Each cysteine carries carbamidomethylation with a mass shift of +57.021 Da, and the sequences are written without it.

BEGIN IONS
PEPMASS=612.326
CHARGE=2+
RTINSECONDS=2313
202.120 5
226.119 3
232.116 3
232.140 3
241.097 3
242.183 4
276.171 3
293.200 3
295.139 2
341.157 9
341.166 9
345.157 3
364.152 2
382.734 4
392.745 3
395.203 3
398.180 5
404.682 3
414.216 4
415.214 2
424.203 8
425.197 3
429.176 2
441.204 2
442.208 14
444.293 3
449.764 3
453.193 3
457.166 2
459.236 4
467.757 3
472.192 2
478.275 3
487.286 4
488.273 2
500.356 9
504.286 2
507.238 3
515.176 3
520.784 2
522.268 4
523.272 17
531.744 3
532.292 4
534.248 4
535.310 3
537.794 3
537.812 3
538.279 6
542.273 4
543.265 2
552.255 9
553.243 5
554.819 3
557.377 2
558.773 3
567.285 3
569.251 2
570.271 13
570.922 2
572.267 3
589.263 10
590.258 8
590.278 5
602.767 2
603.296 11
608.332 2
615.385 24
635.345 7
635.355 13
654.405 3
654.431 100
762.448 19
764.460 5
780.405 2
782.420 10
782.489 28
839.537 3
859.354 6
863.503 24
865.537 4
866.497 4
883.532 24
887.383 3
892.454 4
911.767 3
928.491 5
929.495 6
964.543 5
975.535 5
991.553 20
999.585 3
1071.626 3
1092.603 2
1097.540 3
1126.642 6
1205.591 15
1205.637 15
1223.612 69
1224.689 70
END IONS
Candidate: MTQTFDLIVR
Certainty: very likely
Close rivals: none in contention
PTMs: none; From protein: Dihydroorotase (CCNA_00392, A0A0H3C5S1); Measured neutral mass: 1222.637 Da; Order not fixed by the main ion series: L7-R10
Peak identities: y8-H2O²⁺ 487.286 | y4 500.356 | y9-H2O²⁺ 537.794 | y5 615.385 | y6 762.448 | y7 863.503 | y8 991.553 | y9 1092.603

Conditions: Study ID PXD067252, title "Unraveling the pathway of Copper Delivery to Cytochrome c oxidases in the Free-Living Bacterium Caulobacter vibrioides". Sample from Caulobacter vibrioides NA1000. Experimental condition: strain: NA1000; material: whole cells. Enzymatic digestion was performed using trypsin. Mass spectrometer: timsTOF Pro.